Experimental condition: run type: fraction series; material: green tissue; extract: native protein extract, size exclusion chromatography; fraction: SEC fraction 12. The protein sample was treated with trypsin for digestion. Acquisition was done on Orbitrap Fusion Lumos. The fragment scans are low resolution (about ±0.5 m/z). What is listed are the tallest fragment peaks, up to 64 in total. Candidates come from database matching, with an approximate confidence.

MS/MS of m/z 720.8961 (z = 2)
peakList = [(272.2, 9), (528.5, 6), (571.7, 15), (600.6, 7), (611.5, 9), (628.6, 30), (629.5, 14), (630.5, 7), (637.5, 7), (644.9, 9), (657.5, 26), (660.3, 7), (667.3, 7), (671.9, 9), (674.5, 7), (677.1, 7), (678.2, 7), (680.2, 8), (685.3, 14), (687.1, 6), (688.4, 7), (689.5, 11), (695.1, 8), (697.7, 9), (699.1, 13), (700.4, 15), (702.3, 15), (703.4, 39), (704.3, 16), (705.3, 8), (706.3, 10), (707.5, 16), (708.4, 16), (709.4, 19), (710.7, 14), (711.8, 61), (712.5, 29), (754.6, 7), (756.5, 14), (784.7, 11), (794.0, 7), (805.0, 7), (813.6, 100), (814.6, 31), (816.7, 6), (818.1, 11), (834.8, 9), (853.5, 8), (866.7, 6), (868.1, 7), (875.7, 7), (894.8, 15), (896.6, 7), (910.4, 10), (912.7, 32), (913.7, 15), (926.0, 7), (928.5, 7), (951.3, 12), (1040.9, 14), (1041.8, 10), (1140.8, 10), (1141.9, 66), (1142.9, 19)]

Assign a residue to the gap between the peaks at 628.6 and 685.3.
Observed difference: 56.7. Matching residue: glycine (G). Residue mass: 57.0.

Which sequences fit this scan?
WITQVGVENIGPK [99%]

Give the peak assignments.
{"272.2": "a2", "528.5": "y5", "571.7": "y11++", "600.6": "a5", "611.5": "b5-NH3", "628.6": "b5", "629.5": "b5 13C", "657.5": "y6", "685.3": "b6", "711.8": "precursor-H2O++", "756.5": "y7", "784.7": "b7", "813.6": "y8", "814.6": "y8 13C", "896.6": "b8-NH3", "912.7": "y9", "1040.9": "y10", "1041.8": "y10 13C", "1140.8": "b10", "1141.9": "y11", "1142.9": "y11 13C"}

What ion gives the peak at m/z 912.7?
The peak at m/z 912.7 belongs to y9, i.e. the last 9 residues (VGVENIGPK), charge 1+.